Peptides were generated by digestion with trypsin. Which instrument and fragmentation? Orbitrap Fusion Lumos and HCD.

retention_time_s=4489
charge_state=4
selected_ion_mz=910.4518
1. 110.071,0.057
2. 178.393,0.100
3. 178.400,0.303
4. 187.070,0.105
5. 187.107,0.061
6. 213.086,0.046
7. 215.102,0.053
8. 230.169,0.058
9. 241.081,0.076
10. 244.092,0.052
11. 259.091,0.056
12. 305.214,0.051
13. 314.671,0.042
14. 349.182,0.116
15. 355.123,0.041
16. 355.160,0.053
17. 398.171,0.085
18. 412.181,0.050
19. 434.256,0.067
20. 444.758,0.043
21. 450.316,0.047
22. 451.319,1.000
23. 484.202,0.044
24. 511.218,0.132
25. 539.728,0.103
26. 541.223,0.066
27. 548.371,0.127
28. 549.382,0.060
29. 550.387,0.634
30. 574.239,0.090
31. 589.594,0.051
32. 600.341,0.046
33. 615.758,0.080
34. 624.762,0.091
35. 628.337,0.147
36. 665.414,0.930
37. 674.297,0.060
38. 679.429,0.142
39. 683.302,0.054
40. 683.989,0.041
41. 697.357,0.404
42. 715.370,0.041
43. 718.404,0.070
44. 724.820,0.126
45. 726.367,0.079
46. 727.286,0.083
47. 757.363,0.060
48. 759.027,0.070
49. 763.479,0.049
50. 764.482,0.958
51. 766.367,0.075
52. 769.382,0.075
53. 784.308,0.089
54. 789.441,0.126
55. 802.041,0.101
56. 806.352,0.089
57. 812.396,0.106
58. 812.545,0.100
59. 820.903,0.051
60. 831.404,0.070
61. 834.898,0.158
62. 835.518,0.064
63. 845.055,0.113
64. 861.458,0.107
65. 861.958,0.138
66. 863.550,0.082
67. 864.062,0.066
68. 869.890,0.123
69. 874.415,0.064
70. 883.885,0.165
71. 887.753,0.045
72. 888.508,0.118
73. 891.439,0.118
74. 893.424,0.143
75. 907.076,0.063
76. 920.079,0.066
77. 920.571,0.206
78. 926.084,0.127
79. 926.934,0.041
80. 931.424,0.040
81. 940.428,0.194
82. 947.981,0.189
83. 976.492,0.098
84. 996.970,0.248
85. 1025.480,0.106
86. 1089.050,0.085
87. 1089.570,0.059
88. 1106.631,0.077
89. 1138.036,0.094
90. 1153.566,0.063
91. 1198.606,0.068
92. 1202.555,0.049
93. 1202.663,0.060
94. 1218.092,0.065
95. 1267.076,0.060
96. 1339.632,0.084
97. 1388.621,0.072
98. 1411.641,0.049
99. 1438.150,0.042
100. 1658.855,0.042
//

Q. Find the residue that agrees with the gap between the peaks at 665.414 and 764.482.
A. gap=99.068; residue=valine (V); residue mass=99.068

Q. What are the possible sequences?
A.
#1 [+304.2071]-EGHS[+79.9663]PEGSTVTYHLLGPQEEGEGVVDVK[+304.2071] (0.99)

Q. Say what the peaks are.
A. 110.071 immonium H, 187.070 internal-EG, 187.107 internal-VD-CO, 215.102 internal-VD, 241.081 internal-EE-H2O, 244.092 internal-GEG, 259.091 internal-EE, 305.214 whole tag, 314.671 b3(2+), 349.182 b4-H3PO4(2+), 355.160 internal-PQE, 398.171 b4(2+), 412.181 internal-GPQE, 434.256 b1, 451.319 y1, 484.202 internal-PQEE, 511.218 b6(2+), 539.728 b7(2+), 541.223 internal-PQEEG, 550.387 y2, 574.239 b8-H2O(2+), 589.594 b13(3+), 600.341 a3, 624.762 b9-H2O(2+), 628.337 b3, 665.414 y3, 674.297 b10-H2O(2+), 683.302 b10(2+), 683.989 b16(3+), 697.357 b4-H3PO4, 724.820 b11-H2O(2+), 759.027 b18(3+), 764.482 y4, 766.367 b12-H3PO4(2+), 802.041 b19(3+), 806.352 b12-H2O(2+), 834.898 b13-H3PO4(2+), 845.055 b20(3+), 863.550 y5, 864.062 b21(3+), 883.885 b13(2+), 891.439 b14-H3PO4(2+), 907.076 b22(3+), 920.571 y6, 926.084 b23(3+), 931.424 b14-H2O(2+), 940.428 b14(2+), 947.981 b15-H3PO4(2+), 976.492 b16-H3PO4(2+), 996.970 b15(2+), 1025.480 b16(2+), 1089.050 b18-H3PO4(2+), 1106.631 y8, 1138.036 b18(2+), 1153.566 b19-H3PO4(2+), 1202.555 b19(2+), 1218.092 b20-H3PO4(2+), 1267.076 b20(2+), 1339.632 b23-H3PO4(2+), 1388.621 b23(2+), 1438.150 b24(2+)

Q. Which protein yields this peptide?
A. Peroxisomal membrane protein PEX14 (PEX14, O75381), residues 279 to 306.

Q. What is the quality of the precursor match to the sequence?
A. The calculated m/z is 910.4522, so the error is -0.5 ppm.

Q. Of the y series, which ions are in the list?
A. y1, y2, y3, y4, y5, y6 and y8.